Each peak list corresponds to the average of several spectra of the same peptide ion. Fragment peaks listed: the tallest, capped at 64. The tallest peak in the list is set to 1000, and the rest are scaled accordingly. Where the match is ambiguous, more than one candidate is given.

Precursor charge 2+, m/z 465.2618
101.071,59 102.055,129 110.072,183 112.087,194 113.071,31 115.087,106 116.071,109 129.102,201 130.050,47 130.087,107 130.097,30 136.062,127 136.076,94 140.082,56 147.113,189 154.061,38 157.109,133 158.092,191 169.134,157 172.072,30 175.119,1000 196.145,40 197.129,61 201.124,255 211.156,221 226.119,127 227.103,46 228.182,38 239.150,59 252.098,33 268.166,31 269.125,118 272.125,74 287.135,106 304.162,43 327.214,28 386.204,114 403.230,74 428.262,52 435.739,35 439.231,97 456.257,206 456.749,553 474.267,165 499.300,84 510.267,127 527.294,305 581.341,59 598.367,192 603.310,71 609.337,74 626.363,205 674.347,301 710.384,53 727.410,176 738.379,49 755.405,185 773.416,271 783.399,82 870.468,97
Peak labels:
y1 175.119
y2 304.162
y3 403.230
y4 474.267
y5 603.310
y6 674.347
y7 773.416
b3 327.214
b4 456.257
b5 527.294
b6 626.363
b7 755.405
y1-H2O 157.109
y1-NH3 158.092
y2-NH3 287.135
y3-NH3 386.204
b2-NH3 239.150
b4-NH3 439.231
b5-NH3 510.267
b6-NH3 609.337
b7-NH3 738.379
a2 228.182
a4 428.262
a5 499.300
a6 598.367
a7 727.410
prec-NH3++ 456.749
internal AEA 272.125
immonium E 102.055
immonium R-NH3 112.087
Peptide: RVAEAVER
Probability correct: 99%
Could also be: none found
Calculated mass: 928.5090 Da | Backbone bonds with an ion: 7 of 7 | Source protein: Histidinol dehydrogenase (hisD, P06988) | Location: 280-287 | Protein's organism: Escherichia coli | Residues whose order the peaks leave open: none

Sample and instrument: Derived from Escherichia coli. The data were collected using HCD fragmentation.